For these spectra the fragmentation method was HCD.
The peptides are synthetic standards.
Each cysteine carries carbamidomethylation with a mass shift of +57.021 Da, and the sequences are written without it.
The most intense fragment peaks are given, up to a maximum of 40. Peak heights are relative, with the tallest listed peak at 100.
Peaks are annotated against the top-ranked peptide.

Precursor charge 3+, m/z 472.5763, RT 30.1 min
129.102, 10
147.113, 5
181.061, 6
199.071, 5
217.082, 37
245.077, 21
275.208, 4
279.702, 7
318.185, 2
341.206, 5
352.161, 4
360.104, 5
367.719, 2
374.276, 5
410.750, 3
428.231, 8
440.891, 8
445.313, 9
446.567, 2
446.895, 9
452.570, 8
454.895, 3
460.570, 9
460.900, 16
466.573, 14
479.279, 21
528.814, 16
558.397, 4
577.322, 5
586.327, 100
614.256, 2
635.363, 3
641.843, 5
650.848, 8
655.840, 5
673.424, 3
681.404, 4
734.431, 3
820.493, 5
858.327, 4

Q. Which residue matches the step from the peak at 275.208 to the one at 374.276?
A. The gap is 99.068, which matches valine (V), residue mass 99.068.

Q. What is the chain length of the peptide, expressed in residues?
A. The peptide has 12 residues.

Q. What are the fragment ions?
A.
mz,ion
147.113,y1
275.208,y2
374.276,y3
445.313,y4
558.397,y5
279.702,y5^2+
673.424,y6
820.493,y7
410.750,y7^2+
479.279,y8^2+
528.814,y9^2+
586.327,y10^2+
650.848,y11^2+
245.077,b2
360.104,b3
858.327,b7
129.102,y1-H2O
577.322,y10-H2O^2+
641.843,y11-H2O^2+
217.082,a2
466.573,parent-H2O^3+
352.161,internal DVH

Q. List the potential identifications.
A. DEDVHFDLAVKK (0.99)

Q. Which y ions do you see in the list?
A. y1, y2, y3, y4, y5, y6, y7, y8, y9, y10 and y11.

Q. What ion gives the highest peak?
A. For m/z 586.327, the assignment is y10^2+: the last 10 residues (DVHFDLAVKK), charge 2+.

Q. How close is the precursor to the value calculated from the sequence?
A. We calculate m/z 472.5770, so the error is -1.5 ppm.

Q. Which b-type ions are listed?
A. b2, b3 and b7.